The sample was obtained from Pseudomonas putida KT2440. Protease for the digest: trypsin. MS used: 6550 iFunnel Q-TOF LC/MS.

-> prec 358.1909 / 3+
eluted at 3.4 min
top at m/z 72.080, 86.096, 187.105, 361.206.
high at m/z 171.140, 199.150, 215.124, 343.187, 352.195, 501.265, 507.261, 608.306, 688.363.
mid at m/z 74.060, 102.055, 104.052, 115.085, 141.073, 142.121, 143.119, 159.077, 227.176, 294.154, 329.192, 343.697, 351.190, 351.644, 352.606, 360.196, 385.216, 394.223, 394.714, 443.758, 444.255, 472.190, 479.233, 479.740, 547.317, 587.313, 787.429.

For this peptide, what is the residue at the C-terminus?
It is lysine (K).

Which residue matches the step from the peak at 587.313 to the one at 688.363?
The residue mass of threonine (T) is 101.048, which matches the gap of 101.050.

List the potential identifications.
ADVVTTTTHK
Posterior probability: 0.95

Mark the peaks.
V immonium: 72.080
y1(2+): 74.060
a2: 159.077
parent-H2O(3+): 352.195
y3: 385.216
y7(2+): 394.223
y8(2+): 443.758
y8(2+)+i: 444.255
y9(2+): 501.265
b6: 587.313
b7: 688.363
y7: 787.429

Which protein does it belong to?
Serine hydroxymethyltransferase 2 (glyA2, Q88Q27), residues 220 to 229; the same sequence is also encoded elsewhere (other genes: 1).

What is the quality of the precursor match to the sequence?
Computed m/z 358.1926, giving -4.8 ppm error.

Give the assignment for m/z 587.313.
The identity of the m/z 587.313 peak is b6: the first 6 residues (ADVVTT), charge 1+.